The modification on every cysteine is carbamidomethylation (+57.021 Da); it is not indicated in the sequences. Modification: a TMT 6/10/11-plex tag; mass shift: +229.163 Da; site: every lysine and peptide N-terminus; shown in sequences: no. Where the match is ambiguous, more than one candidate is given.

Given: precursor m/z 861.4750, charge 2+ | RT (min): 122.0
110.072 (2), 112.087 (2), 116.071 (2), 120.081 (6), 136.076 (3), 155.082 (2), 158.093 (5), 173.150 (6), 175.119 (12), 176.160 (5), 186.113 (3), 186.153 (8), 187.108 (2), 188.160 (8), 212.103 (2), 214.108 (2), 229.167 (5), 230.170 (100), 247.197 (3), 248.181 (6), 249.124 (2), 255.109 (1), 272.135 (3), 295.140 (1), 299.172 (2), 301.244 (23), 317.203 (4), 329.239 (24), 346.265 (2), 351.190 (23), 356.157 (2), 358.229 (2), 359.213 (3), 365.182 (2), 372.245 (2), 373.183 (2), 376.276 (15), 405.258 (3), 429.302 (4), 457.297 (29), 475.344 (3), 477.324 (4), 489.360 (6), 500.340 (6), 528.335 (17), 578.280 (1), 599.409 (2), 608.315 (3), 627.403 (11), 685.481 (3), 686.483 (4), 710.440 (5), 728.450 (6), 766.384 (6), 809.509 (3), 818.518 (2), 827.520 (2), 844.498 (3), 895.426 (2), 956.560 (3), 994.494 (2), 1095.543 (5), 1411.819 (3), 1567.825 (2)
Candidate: VQAVTVEGTAFTNR (confidence 99%)
Modifications: only the fixed ones
Molecular formula: C72[13C]4H125N20[15N]O24
Monoisotopic mass: 1720.9311 Da
Precursor mass error: +2.5 ppm
Share of listed intensity explained: 66%
Bonds covered: 9 of 13
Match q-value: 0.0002
Residues whose order the peaks leave open: G8-T9, A10-N13
Peak assignments: 112.09 -> imm. R-17 | 120.08 -> imm. F | 158.09 -> y1-17 | 175.12 -> y1 | 230.17 -> tag ion | 249.12 -> internal FT | 272.14 -> y2-17 | 299.17 -> internal QAV | 301.24 -> a1 | 329.24 -> b1 | 373.18 -> y3-17 | 429.30 -> a2 | 457.30 -> b2 | 500.34 -> a3 | 528.34 -> b3 | 599.41 -> a4 | 608.32 -> y5 | 627.40 -> b4 | 710.44 -> b5-18 | 728.45 -> b5 | 766.38 -> y7 | 809.51 -> b6-18 | 827.52 -> b6 | 895.43 -> y8 | 956.56 -> b7 | 994.49 -> y9 | 1095.54 -> y10

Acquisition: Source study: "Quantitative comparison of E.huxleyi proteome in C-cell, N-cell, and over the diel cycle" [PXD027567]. Source organism: Emiliania huxleyi. The proteins underwent trypsin digestion. Recorded with HCD fragmentation (instrument: Q Exactive HF).